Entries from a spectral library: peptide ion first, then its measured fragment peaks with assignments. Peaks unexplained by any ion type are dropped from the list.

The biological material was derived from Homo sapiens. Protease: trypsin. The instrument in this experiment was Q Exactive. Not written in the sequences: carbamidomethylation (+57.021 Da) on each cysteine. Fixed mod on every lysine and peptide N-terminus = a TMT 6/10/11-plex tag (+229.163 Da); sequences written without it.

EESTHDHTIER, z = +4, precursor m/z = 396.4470
> mz=110.071, height=1000, id=H immonium
> mz=359.212, height=450, id=b1
> mz=175.118, height=448, id=y1
> mz=230.170, height=317, id=tag ion
> mz=488.253, height=289, id=b2
> mz=304.161, height=280, id=y2
> mz=253.092, height=260, id=HD internal
> mz=331.217, height=223, id=a1
> mz=417.244, height=218, id=y3
> mz=460.259, height=146, id=a2
> mz=575.286, height=130, id=b3
> mz=187.143, height=129, id=TI-CO internal
> mz=655.350, height=118, id=y5
> mz=518.292, height=112, id=y4
> mz=637.341, height=110, id=y5-H2O
> mz=676.333, height=85, id=b4
> mz=225.098, height=81, id=HD-CO internal
> mz=158.092, height=75, id=y1-NH3
> mz=287.134, height=72, id=y2-NH3
> mz=239.113, height=70, id=TH internal
> mz=770.377, height=68, id=y6
> mz=557.275, height=65, id=b3-H2O
> mz=547.290, height=64, id=a3
> mz=648.337, height=62, id=a4
> mz=658.323, height=57, id=b4-H2O
> mz=112.087, height=55, id=R-NH3 immonium
> mz=928.418, height=53, id=b6
> mz=215.138, height=48, id=TI internal
> mz=354.141, height=45, id=THD internal
> mz=336.130, height=43, id=THD-H2O internal
> mz=286.150, height=42, id=y2-H2O
> mz=221.103, height=35, id=TH-H2O internal
> mz=752.366, height=30, id=y6-H2O
> mz=464.712, height=28, id=b6++
> mz=500.281, height=26, id=y4-H2O
> mz=243.133, height=26, id=IE internal
Chance of being right: 99%

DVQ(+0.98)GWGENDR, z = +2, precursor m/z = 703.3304
> mz=230.169, height=1000, id=tag ion
> mz=175.118, height=714, id=y1
> mz=345.196, height=404, id=b1
> mz=630.327, height=228, id=b4
> mz=1061.461, height=162, id=y9
> mz=158.092, height=160, id=y1-NH3
> mz=833.348, height=152, id=y7
> mz=573.307, height=139, id=b3
> mz=159.091, height=134, id=W immonium
> mz=788.411, height=125, id=a5
> mz=444.264, height=113, id=b2
> mz=416.270, height=110, id=a2
> mz=873.425, height=105, id=b6
> mz=404.189, height=87, id=y3
> mz=317.201, height=85, id=a1
> mz=387.162, height=82, id=y3-NH3
> mz=112.087, height=75, id=R-NH3 immonium
> mz=545.310, height=67, id=a3
> mz=816.407, height=59, id=b5
> mz=290.145, height=45, id=y2
Chance of being right: 99%

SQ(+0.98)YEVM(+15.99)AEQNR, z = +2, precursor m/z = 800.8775
> mz=230.170, height=1000, id=tag ion
> mz=768.876, height=963, id=parent-CH4SO++
> mz=738.349, height=933, id=b4
> mz=446.244, height=534, id=b2
> mz=175.119, height=460, id=y1
> mz=837.418, height=452, id=b5
> mz=809.423, height=433, id=a5
> mz=920.455, height=275, id=b6-CH4SO
> mz=418.248, height=264, id=a2
> mz=609.308, height=256, id=b3
> mz=317.202, height=255, id=b1
> mz=417.219, height=238, id=y3
> mz=710.353, height=226, id=a4
> mz=581.313, height=212, id=a3
> mz=158.092, height=194, id=y1-NH3
> mz=1091.511, height=179, id=y9-CH4SO
> mz=700.335, height=162, id=y6-CH4SO
> mz=272.134, height=155, id=y2-NH3
> mz=289.207, height=146, id=a1
> mz=617.302, height=125, id=y5
> mz=599.289, height=116, id=y5-H2O
> mz=136.075, height=110, id=Y immonium
> mz=1220.552, height=108, id=y10-CH4SO
> mz=1120.537, height=102, id=b8-CH4SO
> mz=400.195, height=97, id=y3-NH3
> mz=546.262, height=92, id=y4
> mz=928.446, height=81, id=y8-CH4SO
> mz=991.494, height=81, id=b7-CH4SO
> mz=112.087, height=73, id=R-NH3 immonium
> mz=289.161, height=69, id=y2
> mz=600.274, height=53, id=y5-NH3
> mz=399.208, height=52, id=y3-H2O
Chance of being right: 99%

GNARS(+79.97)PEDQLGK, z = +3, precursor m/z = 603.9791
> mz=230.170, height=1000, id=tag ion
> mz=433.296, height=488, id=y2
> mz=376.275, height=370, id=y1
> mz=349.200, height=276, id=b5-H3PO4++
> mz=519.761, height=166, id=b8-H3PO4++
> mz=314.689, height=164, id=b4++
> mz=674.437, height=150, id=y4
> mz=546.380, height=116, id=y3
> mz=571.320, height=110, id=parent-H3PO4+++
> mz=657.414, height=91, id=y4-NH3
> mz=472.270, height=91, id=b3
> mz=611.345, height=90, id=b4-NH3
> mz=401.234, height=87, id=b2
> mz=1015.563, height=77, id=y7
Chance of being right: 99%

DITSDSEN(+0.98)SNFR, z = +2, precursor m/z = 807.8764
> mz=523.262, height=1000, id=y4
> mz=345.196, height=521, id=b1
> mz=761.386, height=336, id=b5
> mz=230.170, height=313, id=tag ion
> mz=175.119, height=278, id=y1
> mz=458.281, height=178, id=b2
> mz=638.287, height=171, id=y5
> mz=854.360, height=160, id=y7
> mz=158.092, height=160, id=y1-NH3
> mz=430.286, height=140, id=a2
> mz=305.161, height=138, id=y2-NH3
> mz=559.328, height=137, id=b3
> mz=120.080, height=135, id=F immonium
> mz=1092.490, height=102, id=b8
> mz=202.082, height=90, id=SN internal
> mz=506.236, height=87, id=y4-NH3
> mz=848.417, height=84, id=b6
> mz=322.187, height=76, id=y2
> mz=977.464, height=64, id=b7
> mz=1270.549, height=58, id=y11
> mz=949.467, height=56, id=a7
> mz=621.264, height=52, id=y5-NH3
> mz=646.358, height=51, id=b4
> mz=112.086, height=51, id=R-NH3 immonium
> mz=505.251, height=51, id=y4-H2O
> mz=419.204, height=46, id=y3-NH3
> mz=743.379, height=39, id=b5-H2O
> mz=620.281, height=38, id=y5-H2O
> mz=234.123, height=37, id=NF-CO internal
> mz=217.082, height=36, id=SE internal
> mz=203.066, height=35, id=SD internal
> mz=531.333, height=34, id=a3
> mz=628.345, height=31, id=b4-H2O
> mz=349.150, height=28, id=SNF internal
> mz=1157.470, height=27, id=y10
> mz=332.107, height=25, id=DSE internal
> mz=262.118, height=25, id=NF internal
> mz=157.108, height=24, id=y1-H2O
> mz=199.070, height=24, id=SE-H2O internal
> mz=618.366, height=24, id=a4
> mz=436.230, height=24, id=y3
Chance of being right: 99%